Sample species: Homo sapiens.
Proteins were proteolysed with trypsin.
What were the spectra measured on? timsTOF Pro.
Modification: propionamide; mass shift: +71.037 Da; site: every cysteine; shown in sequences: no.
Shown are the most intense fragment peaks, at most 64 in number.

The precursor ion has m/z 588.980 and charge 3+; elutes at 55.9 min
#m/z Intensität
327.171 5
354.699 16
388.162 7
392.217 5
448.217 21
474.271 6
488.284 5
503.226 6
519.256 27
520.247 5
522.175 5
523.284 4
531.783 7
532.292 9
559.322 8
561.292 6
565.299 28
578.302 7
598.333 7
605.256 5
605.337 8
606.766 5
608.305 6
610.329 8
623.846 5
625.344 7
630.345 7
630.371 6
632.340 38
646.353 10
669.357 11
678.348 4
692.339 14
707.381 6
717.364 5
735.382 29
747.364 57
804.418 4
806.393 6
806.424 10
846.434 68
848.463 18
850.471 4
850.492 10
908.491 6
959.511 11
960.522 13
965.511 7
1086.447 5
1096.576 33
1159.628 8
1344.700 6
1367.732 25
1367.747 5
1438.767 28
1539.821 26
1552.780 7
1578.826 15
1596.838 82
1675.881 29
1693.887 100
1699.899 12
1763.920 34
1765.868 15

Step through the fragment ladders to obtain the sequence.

Taking the precursor at m/z 588.980 with its charge of 3+, we get a neutral mass of 1763.918 Da.

The y series is read from the C-terminus and starts from water plus a proton (19.018):
y ion 448.217: +429.199 = residues left unassigned
y ion 519.256: +71.039 = A
y ion 632.340: +113.084 = L/I
y ion 747.364: +115.024 = D
y ion 846.434: +99.070 = V
y ion 959.511: +113.077 = L/I
y ion 1096.576: +137.065 = H
y ion 1367.732: +271.156 = residues left unassigned
y ion 1438.767: +71.035 = A
y ion 1539.821: +101.054 = T
y ion 1596.838: +57.017 = G
y ion 1693.887: +97.049 = P
What is left from the last y ion to MH+: 71.04 = A

b ladder, starting at 1.007 for a proton, read from the N-terminus:
b ion 327.171: +326.164 = residues left unassigned
b ion 669.357: +342.186 = maybe R + W; order not shown
b ion 806.424: +137.067 = H

The steps fix APGTA<gap 271.156>HLVDLA<gap 429.199>, where a mass stands for residues that they leave open. Each L may be isoleucine.

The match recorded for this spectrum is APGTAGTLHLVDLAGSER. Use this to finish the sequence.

- GTL: calculated 271.153, observed 271.156
- GSER: calculated 429.197, observed 429.199
Its calculated mass is 1763.917 Da, and the precursor gives 1763.918.

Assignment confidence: very high
What each peak is:
327.171: b4
448.217: y4
519.256: y5
565.299: y17+++
605.337: y11++
623.846: b13++
632.340: y6
669.357: b8
747.364: y7
806.424: b9
846.434: y8
959.511: y9
960.522: y9 isotope
1096.576: y10
1367.732: y13
1438.767: y14
1539.821: y15
1578.826: y16-H2O
1596.838: y16
1675.881: y17-H2O
1693.887: y17